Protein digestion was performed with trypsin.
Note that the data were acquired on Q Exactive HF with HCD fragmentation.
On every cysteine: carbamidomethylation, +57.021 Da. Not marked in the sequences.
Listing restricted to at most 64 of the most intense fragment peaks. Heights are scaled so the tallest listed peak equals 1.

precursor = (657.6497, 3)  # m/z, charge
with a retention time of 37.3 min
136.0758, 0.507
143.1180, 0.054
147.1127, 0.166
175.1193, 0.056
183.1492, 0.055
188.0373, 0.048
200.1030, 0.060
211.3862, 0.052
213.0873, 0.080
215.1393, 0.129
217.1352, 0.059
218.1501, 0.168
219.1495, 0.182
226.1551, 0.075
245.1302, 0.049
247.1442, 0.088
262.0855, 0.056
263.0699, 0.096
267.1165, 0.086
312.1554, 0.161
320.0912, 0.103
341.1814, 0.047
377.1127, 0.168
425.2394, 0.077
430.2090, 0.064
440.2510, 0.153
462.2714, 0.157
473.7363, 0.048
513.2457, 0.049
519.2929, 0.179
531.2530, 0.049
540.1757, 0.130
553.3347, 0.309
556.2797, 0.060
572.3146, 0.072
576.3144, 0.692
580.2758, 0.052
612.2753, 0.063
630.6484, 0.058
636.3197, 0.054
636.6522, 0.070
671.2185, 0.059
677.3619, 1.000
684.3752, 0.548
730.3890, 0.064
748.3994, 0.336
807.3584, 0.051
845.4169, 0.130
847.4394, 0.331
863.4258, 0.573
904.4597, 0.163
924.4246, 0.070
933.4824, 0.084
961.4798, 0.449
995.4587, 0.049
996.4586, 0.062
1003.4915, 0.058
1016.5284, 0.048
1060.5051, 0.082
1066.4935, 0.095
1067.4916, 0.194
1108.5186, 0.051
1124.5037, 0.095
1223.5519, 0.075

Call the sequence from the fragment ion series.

Precursor neutral mass is 1969.927 Da (m/z 657.6497, charge state 3+).

Beginning at water plus a proton (19.018), read the y ions from the C-terminus:
y1 147.1127: +128.0949 = K
y2 218.1501: +71.0374 = A
y4 462.2714: +244.1213 = possibly F + P, or L/I + M (order not shown)
y5 519.2929: +57.0215 = G
y6 576.3144: +57.0215 = G
y7 677.3619: +101.0475 = T
y8 748.3994: +71.0375 = A
y9 863.4258: +115.0264 = D
y11 1067.4916: +204.0658 = possibly G + M(+15.99) (order not shown)
y12 1124.5037: +57.0121 = G
Last y ion to whole peptide (MH+): 846.43 = unidentified residues

b ladder, starting at 1.007 for a proton, read from the N-terminus:
b2 226.1551: +225.1478 = possibly K + P (order not shown)
b3 341.1814: +115.0263 = D
b4 440.2510: +99.0696 = V
b5 553.3347: +113.0837 = L/I
b6 684.3752: +131.0405 = M
b7 847.4394: +163.0642 = Y
b8 904.4597: +57.0203 = G
b9 961.4798: +57.0201 = G
b10 1108.5186: +147.0388 = M(+15.99)
b11 1223.5519: +115.0333 = D

Combined: {225.1478}DVLMYGGM(ox)DATGG{244.1213}AK. These steps give only the mass of each gap. Any L could be I.

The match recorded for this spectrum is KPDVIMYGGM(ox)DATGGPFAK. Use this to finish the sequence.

225.1478 Da is KP, whose residues add up to 225.148.
244.1213 Da is PF, whose residues add up to 244.121.
The whole peptide comes to 1969.928 Da, against 1969.927 measured.

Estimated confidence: almost certain
Fragment matches:
- 147.1127: y1
- 218.1501: y2
- 462.2714: y4
- 519.2929: y5
- 576.3144: y6
- 677.3619: y7
- 748.3994: y8
- 863.4258: y9
- 1067.4916: y11
- 1124.5037: y12
- 226.1551: b2
- 341.1814: b3
- 440.2510: b4
- 553.3347: b5
- 684.3752: b6
- 847.4394: b7
- 904.4597: b8
- 961.4798: b9
- 1108.5186: b10
- 1223.5519: b11
- 612.2753: b11^2+
- 730.3890: y8-H2O
- 845.4169: y9-H2O
- 1003.4915: y11-CH4SO
- 1060.5051: y12-CH4SO
- 933.4824: a9
- 636.3197: prec-CH4SO^3+
- 213.0873: internal-PD
- 217.1352: internal-IM-CO
- 245.1302: internal-IM
- 262.0855: internal-GGM(ox)
- 263.0699: internal-M(ox)D
- 312.1554: internal-PDV
- 320.0912: internal-GM(ox)D
- 377.1127: internal-GGM(ox)D
- 425.2394: internal-PDVI
- 556.2797: internal-PDVIM
- 136.0758: imm. Y
- 636.6522: prec-CH4SO^3+ isotope